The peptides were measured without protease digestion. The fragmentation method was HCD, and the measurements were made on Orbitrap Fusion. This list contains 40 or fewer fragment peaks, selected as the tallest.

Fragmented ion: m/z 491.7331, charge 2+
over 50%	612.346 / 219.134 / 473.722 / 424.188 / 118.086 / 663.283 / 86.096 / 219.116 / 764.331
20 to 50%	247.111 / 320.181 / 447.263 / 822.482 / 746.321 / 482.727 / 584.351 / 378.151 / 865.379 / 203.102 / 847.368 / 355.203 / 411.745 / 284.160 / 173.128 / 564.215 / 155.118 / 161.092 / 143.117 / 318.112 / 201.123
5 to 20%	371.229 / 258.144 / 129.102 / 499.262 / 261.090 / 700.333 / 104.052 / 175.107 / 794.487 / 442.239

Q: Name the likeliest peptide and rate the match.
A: M[Oxidation]VMEGVTTV (95%)

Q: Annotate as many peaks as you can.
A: 219.134 [y2], 118.086 [y1], 663.283 [b6], 219.116 [a2], 764.331 [b7], 247.111 [b2], 320.181 [y3], 746.321 [b7-H2O], 482.727 [precursor-H2O++], 378.151 [b3], 865.379 [b8], 203.102 [int. TT], 847.368 [b8-H2O], 564.215 [b5], 318.112 [int. MEG], 201.123 [y2-H2O], 258.144 [int. GVT], 261.090 [int. ME], 700.333 [b7-CH4SO], 104.052 [imm M], 175.107 [int. TT-CO]

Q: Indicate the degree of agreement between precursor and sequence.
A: Taking 491.7328 as the calculated m/z, the error equals +0.6 ppm.

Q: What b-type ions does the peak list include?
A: b2, b3, b5, b6, b7 and b8.

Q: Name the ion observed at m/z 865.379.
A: The peak at m/z 865.379 is the ion b8, which here means the first 8 residues (MVMEGVTT), charge 1+.

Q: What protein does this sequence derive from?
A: Intraflagellar transport protein 172 homolog (IFT172, Q9UG01), residues 580 to 588.